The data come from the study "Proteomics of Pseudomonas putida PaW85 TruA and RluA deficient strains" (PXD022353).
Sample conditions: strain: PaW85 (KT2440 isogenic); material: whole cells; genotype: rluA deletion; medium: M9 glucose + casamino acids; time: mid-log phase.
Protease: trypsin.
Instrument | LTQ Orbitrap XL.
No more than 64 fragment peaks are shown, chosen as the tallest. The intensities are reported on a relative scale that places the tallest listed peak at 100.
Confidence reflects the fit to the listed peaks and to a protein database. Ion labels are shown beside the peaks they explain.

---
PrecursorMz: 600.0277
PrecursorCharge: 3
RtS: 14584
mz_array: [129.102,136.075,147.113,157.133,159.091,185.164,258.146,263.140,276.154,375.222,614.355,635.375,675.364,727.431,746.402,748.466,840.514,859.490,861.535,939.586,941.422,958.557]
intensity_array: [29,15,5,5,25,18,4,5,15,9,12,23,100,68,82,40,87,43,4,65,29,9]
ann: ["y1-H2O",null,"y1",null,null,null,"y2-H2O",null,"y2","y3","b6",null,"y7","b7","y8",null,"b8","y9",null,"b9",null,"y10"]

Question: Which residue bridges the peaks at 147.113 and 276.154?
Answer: They sit 129.041 apart, and that matches glutamate (E) (residue mass 129.043).

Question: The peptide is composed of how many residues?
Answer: Its length is 18 residues.

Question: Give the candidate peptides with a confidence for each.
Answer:
  KVSLADLIVLAGTAAVEK: 99%

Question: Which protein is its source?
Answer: Catalase-peroxidase (katG, Q88GQ0), residues 547 to 564.

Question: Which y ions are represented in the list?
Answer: y1, y2, y3, y7, y8, y9 and y10.

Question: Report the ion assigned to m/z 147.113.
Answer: m/z 147.113 is assigned as y1, that is, the last residue (K), charge 1+.

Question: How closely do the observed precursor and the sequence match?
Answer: Referenced to the computed m/z of 600.0277, the error is +0.1 ppm.